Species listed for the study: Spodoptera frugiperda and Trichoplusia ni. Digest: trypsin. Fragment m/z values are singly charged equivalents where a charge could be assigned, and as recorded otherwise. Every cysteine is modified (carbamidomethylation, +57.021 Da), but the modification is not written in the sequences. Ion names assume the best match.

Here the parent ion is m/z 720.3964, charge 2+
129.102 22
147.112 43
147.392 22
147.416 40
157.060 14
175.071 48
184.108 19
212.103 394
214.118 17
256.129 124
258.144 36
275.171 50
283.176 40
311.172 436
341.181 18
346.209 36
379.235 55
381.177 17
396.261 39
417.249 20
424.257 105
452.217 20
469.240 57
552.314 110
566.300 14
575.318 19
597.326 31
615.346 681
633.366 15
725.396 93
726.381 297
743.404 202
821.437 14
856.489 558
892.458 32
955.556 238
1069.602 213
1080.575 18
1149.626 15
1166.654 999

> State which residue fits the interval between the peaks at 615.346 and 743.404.
The residue matching the gap of 128.058 is glutamine (Q), residue mass 128.059.

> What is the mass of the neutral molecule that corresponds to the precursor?
From (m/z − 1.00728) × 2 we get 1438.778 Da.

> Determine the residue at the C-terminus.
K, that is, lysine.

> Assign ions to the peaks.
y11 at 1166.654, y6 at 615.346, y8 at 856.489, VPN internal at 311.172, PN internal at 212.103, y7-17 at 726.381, y9 at 955.556, y10 at 1069.602, y7 at 743.404, b3-18 at 256.129, PNVIQ internal at 552.314, PNVI internal at 424.257, y7-18 at 725.396, PTAAQ internal at 469.240, y2 at 275.171, b2 at 175.071, y1 at 147.112, y3 at 346.209, y2-17 at 258.144, y1-18 at 129.102, y4 at 417.249, PN-28 internal at 184.108, y11-17(2+) at 575.318, PTAA internal at 341.181, NV internal at 214.118, y12(2+) at 633.366, y11-17 at 1149.626, b2-18 at 157.060, b6-18 at 566.300

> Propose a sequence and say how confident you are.
SSVPNVIQPTAAQK
Estimated probability: 0.99

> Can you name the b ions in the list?
b2.

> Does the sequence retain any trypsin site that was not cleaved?
The peptide contains none.